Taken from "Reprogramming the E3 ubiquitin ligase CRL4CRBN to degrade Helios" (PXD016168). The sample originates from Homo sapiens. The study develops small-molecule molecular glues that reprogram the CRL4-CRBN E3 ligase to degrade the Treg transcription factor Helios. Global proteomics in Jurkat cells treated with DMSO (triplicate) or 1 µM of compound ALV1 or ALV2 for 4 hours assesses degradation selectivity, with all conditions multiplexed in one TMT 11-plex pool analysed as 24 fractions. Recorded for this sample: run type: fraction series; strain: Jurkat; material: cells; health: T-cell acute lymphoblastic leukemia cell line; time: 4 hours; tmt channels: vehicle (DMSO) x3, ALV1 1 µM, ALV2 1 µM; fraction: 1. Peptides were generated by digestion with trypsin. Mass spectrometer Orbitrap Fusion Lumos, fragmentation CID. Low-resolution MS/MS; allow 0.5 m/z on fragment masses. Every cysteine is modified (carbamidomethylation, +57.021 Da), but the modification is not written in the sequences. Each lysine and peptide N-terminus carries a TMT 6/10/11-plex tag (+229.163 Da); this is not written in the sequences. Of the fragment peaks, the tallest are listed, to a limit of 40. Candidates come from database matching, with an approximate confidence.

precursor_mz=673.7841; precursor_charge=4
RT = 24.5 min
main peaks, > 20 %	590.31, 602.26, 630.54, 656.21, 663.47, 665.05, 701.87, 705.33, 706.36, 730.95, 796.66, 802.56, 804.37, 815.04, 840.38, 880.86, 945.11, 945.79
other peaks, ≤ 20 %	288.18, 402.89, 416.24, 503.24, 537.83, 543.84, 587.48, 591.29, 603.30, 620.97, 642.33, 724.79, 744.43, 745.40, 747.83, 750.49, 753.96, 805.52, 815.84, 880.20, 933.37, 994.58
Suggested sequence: HDHEMEDCDTEMEVDSSQLR (firm, 99%)
Mods: only the fixed ones; Molecular formula: C103[13C]4H167N30[15N]O44S3; Calculated monoisotopic mass: 2691.1050 Da; Precursor mass error: +0.9 ppm; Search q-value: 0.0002; Protein match: Ran-binding protein 9 (RANBP9, Q96S59); Organism: Homo sapiens
Fragment ions:
ion	m/z
b13^3	630.54
b11^2	815.04
b13^2	945.11
y6	705.33
b18^3	802.56
b19^3	840.38
b16^3	730.95
b15^3	701.87
b14^3	663.47
y6 13C	706.36
y7	804.37
y5	590.31
y4	503.24
y3	416.24
y2	288.18
y8	933.37
b10^2	750.49
b12^3	587.48
b11^3	543.84
b14^2	994.58
b12^2	880.20
b8^2	642.33
b16-H2O^3	724.79
y7^2	402.89